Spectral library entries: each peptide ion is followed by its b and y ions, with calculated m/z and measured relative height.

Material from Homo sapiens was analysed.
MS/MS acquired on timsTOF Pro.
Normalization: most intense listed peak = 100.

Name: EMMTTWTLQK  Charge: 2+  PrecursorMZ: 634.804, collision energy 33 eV
<pre>
776.430 : 100 <y(6)>
489.303 : 89 <y(4)>
1008.518 : 81 <y(8)>
388.255 : 71 <y(3)>
877.478 : 38 <y(7)>
392.131 : 36 <b(3)>
675.382 : 25 <y(5)>
</pre>

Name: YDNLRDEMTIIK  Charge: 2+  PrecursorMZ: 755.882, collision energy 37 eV
<pre>
1251.567 : 100 <b(10)>
1118.624 : 76 <y(9)>
662.326 : 70 <b(5)>
1138.483 : 56 <b(9)>
906.395 : 42 <b(7)>
1364.651 : 38 <b(11)>
734.412 : 35 <y(6)>
</pre>

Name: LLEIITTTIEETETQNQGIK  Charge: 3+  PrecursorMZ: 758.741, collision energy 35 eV
<pre>
574.283 : 100 <y(10)++>
638.804 : 94 <y(11)++>
582.386 : 89 <b(5)>
1018.516 : 84 <y(9)>
1024.523 : 82 <y(18)++>
784.482 : 75 <b(7)>
1276.602 : 75 <y(11)>
687.378 : 67 <y(6)>
469.302 : 61 <b(4)>
559.320 : 60 <y(5)>
356.218 : 53 <b(3)>
394.717 : 53 <y(7)++>
1147.559 : 53 <y(10)>
903.460 : 50 <y(16)++>
445.277 : 44 <y(4)>
917.469 : 37 <y(8)>
1127.656 : 32 <b(10)>
796.394 : 19 <y(14)++>
788.426 : 16 <y(7)>
</pre>

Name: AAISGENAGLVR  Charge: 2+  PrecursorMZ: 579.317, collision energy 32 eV
<pre>
343.198 : 100 <b(4)>
902.469 : 97 <y(9)>
629.373 : 69 <y(6)>
758.416 : 66 <y(7)>
815.437 : 58 <y(8)>
1015.553 : 46 <y(10)>
884.447 : 43 <b(10)>
515.330 : 37 <y(5)>
256.166 : 34 <b(3)>
444.293 : 27 <y(4)>
274.187 : 27 <y(2)>
387.271 : 26 <y(3)>
643.305 : 24 <b(7)>
529.262 : 19 <b(6)>
</pre>

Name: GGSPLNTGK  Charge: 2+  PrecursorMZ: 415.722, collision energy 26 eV
<pre>
532.309 : 100 <y(5)>
629.362 : 94 <y(6)>
419.225 : 79 <y(4)>
305.182 : 74 <y(3)>
204.134 : 50 <y(2)>
716.394 : 38 <y(7)>
627.310 : 26 <b(7)>
</pre>

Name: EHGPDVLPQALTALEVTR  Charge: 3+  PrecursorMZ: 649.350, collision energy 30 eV
<pre>
635.278 : 100 <b(6)>
688.399 : 45 <y(6)>
522.759 : 41 <b(10)++>
536.210 : 40 <b(5)>
748.362 : 37 <b(7)>
789.446 : 30 <y(7)>
1044.511 : 27 <b(10)>
599.843 : 24 <y(11)++>
973.474 : 23 <b(9)>
973.568 : 23 <y(9)>
1198.679 : 22 <y(11)>
504.278 : 21 <y(4)>
617.362 : 18 <y(5)>
902.531 : 15 <y(8)>
</pre>

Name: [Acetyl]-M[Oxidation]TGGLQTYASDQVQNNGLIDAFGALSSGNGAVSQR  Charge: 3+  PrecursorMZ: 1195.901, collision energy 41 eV
<pre>
768.874 : 100 <y(16)++>
910.469 : 66 <y(19)++>
1075.549 : 65 <y(11)>
602.307 : 64 <y(13)++>
881.958 : 61 <y(18)++>
560.315 : 55 <y(5)>
390.210 : 55 <y(3)>
788.401 : 53 <y(8)>
1350.676 : 46 <y(14)>
1146.586 : 44 <y(12)>
875.433 : 39 <y(9)>
962.465 : 35 <y(10)>
1536.740 : 29 <y(16)>
1088.541 : 25 <y(22)++>
617.337 : 21 <y(6)>
</pre>